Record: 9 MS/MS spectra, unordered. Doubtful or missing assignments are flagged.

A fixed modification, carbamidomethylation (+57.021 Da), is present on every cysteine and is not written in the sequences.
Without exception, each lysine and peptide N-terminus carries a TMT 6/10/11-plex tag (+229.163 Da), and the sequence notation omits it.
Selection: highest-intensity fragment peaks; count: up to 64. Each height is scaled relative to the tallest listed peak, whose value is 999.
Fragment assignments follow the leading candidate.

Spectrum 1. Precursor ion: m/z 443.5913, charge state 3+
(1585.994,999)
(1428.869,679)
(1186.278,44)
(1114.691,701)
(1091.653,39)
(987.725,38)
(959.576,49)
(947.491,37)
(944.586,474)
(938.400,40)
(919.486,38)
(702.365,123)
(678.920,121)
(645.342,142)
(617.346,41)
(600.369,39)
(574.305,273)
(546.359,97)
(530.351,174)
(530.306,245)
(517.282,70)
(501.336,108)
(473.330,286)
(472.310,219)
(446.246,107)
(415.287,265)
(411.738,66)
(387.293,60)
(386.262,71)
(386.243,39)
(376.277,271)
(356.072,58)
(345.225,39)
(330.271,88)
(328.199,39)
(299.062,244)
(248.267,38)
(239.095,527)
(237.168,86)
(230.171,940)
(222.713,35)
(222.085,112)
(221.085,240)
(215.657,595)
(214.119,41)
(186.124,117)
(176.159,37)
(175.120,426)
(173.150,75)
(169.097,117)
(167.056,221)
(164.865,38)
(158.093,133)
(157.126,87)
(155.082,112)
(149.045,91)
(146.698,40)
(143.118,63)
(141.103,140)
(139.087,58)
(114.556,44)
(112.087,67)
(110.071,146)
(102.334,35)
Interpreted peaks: 230.17 intact tag; 237.17 y2(2+); 376.28 y1; 446.25 b2; 473.33 y2; 517.28 b3; 530.35 y3; 574.31 b4; 617.35 a5; 645.34 b5; 702.37 b6
Sequence: SEAGAGPGPK, probability 90%
Elemental formula: C52[13C]8H99N13[15N]2O18; Calculated monoisotopic mass: 1327.7502 Da; Species: Homo sapiens; Neutral mass: 1327.752 Da

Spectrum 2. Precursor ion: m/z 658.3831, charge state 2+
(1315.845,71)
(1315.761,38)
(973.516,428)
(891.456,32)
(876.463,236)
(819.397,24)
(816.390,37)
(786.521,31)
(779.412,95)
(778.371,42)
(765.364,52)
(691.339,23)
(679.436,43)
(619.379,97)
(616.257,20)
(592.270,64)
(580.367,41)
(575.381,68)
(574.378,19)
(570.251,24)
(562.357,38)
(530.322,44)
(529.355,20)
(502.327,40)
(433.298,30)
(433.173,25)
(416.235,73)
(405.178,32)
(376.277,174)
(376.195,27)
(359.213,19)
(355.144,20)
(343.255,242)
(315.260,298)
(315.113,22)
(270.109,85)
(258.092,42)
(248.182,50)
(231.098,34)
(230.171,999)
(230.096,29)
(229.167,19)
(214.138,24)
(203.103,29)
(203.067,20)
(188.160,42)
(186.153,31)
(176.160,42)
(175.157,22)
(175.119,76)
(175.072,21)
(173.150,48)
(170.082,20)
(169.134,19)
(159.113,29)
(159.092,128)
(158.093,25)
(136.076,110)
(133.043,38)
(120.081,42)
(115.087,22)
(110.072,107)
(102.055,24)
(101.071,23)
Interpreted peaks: 133.04 imm C(cam); 159.09 imm W; 230.17 intact tag; 315.11 int PCG; 315.26 a1; 343.26 b1; 355.14 int PPC; 376.28 y1; 562.36 y2; 619.38 y3; 779.41 y4; 876.46 y5; 973.52 y6; 1315.76 prec
Sequence: IPPCGWK, probability 99%
Elemental formula: C56[13C]8H100N12[15N]2O13S; Calculated monoisotopic mass: 1314.7524 Da; Species: Homo sapiens; Neutral mass: 1314.752 Da

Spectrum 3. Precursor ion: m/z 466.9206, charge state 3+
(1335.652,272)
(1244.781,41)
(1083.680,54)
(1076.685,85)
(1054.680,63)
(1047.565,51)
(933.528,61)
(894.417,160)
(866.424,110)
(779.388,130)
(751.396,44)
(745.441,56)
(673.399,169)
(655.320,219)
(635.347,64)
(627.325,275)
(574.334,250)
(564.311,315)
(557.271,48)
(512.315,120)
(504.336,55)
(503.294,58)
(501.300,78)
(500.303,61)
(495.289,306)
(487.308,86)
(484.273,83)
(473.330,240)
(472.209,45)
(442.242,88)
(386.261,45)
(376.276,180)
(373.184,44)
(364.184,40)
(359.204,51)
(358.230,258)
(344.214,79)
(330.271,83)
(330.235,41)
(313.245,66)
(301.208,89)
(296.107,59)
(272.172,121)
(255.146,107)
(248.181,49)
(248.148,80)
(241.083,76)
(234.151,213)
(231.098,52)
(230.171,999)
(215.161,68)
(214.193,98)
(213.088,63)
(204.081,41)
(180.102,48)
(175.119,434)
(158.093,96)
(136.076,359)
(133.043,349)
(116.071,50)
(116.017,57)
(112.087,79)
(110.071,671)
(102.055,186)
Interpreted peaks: 110.07 imm H; 112.09 imm R-17; 133.04 imm C(cam); 158.09 y1-17; 175.12 y1; 230.17 intact tag; 248.15 b3(2+); 301.21 b1; 330.24 a2; 358.23 b2; 373.18 y3-17; 495.29 b3; 503.29 y4; 574.33 y5; 627.33 a4; 655.32 b4; 673.40 y6
Sequence: AGHCAVAINTR, probability 99%
Elemental formula: C55[13C]4H100N19[15N]O17S; Calculated monoisotopic mass: 1397.7401 Da; Species: Homo sapiens; Neutral mass: 1397.740 Da

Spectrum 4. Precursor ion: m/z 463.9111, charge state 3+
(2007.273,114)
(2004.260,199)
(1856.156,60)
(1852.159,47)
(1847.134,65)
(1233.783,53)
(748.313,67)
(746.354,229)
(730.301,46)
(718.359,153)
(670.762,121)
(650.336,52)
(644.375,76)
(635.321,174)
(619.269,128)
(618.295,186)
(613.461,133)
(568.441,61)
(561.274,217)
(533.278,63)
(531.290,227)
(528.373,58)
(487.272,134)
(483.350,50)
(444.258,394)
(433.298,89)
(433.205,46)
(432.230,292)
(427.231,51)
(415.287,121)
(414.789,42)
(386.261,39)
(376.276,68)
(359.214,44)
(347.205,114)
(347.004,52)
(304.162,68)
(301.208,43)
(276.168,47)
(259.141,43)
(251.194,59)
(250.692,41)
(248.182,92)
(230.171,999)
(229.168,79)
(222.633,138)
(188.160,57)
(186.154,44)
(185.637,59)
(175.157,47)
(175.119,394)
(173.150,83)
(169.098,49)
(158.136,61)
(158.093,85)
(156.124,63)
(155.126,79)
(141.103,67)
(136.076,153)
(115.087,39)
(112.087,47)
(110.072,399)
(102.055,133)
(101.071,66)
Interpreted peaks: 101.07 imm Q; 102.06 imm E; 112.09 imm R-17; 158.09 y1-17; 175.12 y1; 222.63 y4(2+); 230.17 intact tag; 259.14 y2-17; 276.17 y2; 347.21 y3; 427.23 y4-17; 432.23 b2; 444.26 y4; 531.29 y5; 533.28 a3; 561.27 b3; 618.30 b4; 644.38 y6; 718.36 a5; 746.35 b5
Sequence: SDEGQLSPATR, probability 99%
Elemental formula: C54[13C]4H97N16[15N]O22; Calculated monoisotopic mass: 1388.7099 Da; Species: Homo sapiens; Neutral mass: 1388.711 Da

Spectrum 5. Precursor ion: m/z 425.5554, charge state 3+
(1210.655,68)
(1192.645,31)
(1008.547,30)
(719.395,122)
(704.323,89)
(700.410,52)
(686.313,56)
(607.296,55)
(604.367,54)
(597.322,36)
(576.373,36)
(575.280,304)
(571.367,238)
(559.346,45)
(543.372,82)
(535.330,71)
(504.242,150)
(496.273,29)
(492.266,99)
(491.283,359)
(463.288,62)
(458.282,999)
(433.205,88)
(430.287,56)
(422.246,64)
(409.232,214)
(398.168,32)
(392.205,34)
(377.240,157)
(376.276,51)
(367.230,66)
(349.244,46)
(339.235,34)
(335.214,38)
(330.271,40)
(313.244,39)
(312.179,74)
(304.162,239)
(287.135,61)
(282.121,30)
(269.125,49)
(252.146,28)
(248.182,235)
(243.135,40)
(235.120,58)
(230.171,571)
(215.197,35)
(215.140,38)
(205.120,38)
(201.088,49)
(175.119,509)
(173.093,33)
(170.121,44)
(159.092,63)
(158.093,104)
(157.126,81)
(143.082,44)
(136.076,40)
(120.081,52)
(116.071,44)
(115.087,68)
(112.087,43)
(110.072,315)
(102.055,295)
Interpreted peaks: 110.07 imm H; 112.09 imm R-17; 120.08 imm F; 158.09 y1-17; 175.12 y1; 205.12 y3(2+); 230.17 intact tag; 312.18 y2; 349.24 a1; 377.24 b1; 392.21 y3-17; 409.23 y3; 463.29 a2; 491.28 b2; 492.27 y4-64; 576.37 a3; 604.37 b3; 607.30 y5-64; 719.40 b4
Sequence: FNIDM(ox)PHR, probability 99%
Elemental formula: C53[13C]4H88N15[15N]O15S; Calculated monoisotopic mass: 1273.6440 Da; Species: Homo sapiens; Neutral mass: 1273.644 Da

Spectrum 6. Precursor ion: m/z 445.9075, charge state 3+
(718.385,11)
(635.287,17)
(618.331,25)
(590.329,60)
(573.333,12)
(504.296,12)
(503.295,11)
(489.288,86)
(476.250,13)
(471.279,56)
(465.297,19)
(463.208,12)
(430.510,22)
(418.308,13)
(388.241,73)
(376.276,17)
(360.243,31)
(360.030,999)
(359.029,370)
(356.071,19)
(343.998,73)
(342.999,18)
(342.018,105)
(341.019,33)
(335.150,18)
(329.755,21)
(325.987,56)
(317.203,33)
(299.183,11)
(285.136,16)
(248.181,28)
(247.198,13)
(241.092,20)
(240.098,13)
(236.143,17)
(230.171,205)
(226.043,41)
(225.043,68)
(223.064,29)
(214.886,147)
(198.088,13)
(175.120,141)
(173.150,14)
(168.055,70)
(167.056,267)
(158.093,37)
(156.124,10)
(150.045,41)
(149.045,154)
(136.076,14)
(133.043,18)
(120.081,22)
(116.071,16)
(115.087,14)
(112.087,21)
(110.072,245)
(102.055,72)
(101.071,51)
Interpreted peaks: 101.07 imm Q; 102.06 imm E; 112.09 imm R-17; 158.09 y1-17; 175.12 y1; 230.17 intact tag; 317.20 b1; 360.24 a2; 388.24 b2; 471.28 b3-18; 489.29 b3; 503.30 y5; 590.33 y6; 618.33 b4; 718.39 y7
Sequence: SATEQSGTGIR, probability 90%
Elemental formula: C51[13C]4H95N16[15N]O21; Calculated monoisotopic mass: 1334.6993 Da; Species: Homo sapiens; Neutral mass: 1334.701 Da

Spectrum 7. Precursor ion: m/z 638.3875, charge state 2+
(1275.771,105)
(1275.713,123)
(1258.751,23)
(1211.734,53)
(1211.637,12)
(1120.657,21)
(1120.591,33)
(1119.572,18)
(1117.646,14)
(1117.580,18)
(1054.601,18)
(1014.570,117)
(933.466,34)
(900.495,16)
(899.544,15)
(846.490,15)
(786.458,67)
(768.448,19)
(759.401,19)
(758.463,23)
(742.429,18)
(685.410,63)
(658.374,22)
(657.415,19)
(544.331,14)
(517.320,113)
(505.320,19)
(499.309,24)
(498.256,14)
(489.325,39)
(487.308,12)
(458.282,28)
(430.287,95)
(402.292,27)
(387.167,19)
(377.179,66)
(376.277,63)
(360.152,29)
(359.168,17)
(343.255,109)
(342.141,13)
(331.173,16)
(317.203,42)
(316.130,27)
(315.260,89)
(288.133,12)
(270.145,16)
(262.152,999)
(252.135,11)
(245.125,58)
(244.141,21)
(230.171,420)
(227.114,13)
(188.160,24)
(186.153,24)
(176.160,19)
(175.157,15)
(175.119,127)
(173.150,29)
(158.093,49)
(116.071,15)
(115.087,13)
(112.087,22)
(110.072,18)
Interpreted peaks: 230.17 intact tag; 315.26 a1; 343.26 b1; 376.28 y1; 402.29 a2; 430.29 b2; 487.31 y2-18; 505.32 y2; 544.33 b3; 657.42 b4; 846.49 y5; 900.50 b6; 1275.77 prec
Sequence: ISNINEK, probability 40% or SINNLEK, probability 30%
Another sequence also explains some of the peaks.
Neutral mass: 1274.760 Da

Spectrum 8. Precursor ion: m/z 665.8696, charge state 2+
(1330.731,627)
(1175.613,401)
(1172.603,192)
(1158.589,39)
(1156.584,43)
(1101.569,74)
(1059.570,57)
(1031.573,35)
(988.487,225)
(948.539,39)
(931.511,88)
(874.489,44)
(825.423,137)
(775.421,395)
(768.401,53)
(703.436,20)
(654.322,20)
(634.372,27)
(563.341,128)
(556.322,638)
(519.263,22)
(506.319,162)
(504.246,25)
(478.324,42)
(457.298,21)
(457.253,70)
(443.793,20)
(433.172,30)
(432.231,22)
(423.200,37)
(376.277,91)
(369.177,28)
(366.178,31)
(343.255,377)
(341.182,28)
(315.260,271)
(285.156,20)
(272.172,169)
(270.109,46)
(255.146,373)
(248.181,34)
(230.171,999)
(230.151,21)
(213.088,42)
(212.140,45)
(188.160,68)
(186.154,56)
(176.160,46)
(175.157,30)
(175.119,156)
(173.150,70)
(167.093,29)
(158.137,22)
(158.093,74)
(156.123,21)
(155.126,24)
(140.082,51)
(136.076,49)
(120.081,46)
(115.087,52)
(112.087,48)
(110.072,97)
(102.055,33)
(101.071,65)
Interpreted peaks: 101.07 imm Q; 112.09 imm R-17; 136.08 imm Y; 158.09 y1-17; 175.12 y1; 213.09 int PD; 230.17 intact tag; 255.15 y2-17; 270.11 int GPD; 272.17 y2; 285.16 int VGQ; 315.26 a1; 343.26 b1; 369.18 int GPDV; 433.17 int YGPD; 457.25 y4; 478.32 a2; 506.32 b2; 556.32 y5; 563.34 b3; 654.32 y6-17; 768.40 y7; 775.42 b5; 825.42 y8; 874.49 b6; 931.51 b7; 988.49 y9; 1031.57 a8; 1059.57 b8; 1330.73 prec
Sequence: LYGPDVGQPR, probability 99%
Elemental formula: C57[13C]4H96N15[15N]O17; Calculated monoisotopic mass: 1329.7244 Da; Species: Homo sapiens; Neutral mass: 1329.725 Da

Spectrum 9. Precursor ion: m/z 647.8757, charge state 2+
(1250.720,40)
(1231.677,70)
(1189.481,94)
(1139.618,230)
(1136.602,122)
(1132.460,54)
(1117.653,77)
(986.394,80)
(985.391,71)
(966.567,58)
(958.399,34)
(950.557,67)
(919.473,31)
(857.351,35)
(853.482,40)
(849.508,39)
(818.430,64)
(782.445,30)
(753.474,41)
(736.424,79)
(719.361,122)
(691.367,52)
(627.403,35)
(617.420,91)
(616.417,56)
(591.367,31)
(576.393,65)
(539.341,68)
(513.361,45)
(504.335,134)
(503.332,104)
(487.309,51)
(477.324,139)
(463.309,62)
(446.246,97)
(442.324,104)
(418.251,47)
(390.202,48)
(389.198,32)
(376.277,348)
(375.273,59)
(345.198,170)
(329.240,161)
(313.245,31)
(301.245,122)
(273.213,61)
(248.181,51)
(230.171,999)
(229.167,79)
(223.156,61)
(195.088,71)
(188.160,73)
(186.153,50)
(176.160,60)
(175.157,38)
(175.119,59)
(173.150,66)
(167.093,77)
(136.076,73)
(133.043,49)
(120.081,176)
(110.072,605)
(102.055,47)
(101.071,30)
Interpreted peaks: 133.04 imm C(cam); 230.17 intact tag; 345.20 b1; 376.28 y1; 418.25 a2; 446.25 b2; 477.32 y2; 576.39 y3; 691.37 a4; 719.36 b4; 736.42 y4; 818.43 b5; 849.51 y5; 919.47 b6; 950.56 y6
Sequence: DTLCVTK, probability 99%
Elemental formula: C50[13C]8H101N11[15N]2O17S; Calculated monoisotopic mass: 1293.7368 Da; Species: Homo sapiens; Neutral mass: 1293.737 Da

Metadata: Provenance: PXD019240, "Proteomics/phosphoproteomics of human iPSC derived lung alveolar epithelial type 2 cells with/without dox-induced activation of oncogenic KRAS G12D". organism=Homo sapiens. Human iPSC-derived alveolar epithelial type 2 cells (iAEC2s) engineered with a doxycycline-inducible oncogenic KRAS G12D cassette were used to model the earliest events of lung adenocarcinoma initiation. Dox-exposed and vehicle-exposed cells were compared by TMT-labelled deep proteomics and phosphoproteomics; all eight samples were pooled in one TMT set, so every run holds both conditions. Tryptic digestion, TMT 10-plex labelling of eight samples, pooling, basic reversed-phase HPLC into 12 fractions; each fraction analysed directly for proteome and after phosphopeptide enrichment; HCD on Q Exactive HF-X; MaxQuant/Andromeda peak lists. Proteolytic enzyme: trypsin. Recorded on Q Exactive HF-X. Multiply charged fragments may be listed at their singly charged m/z, since the data were charge-deconvoluted.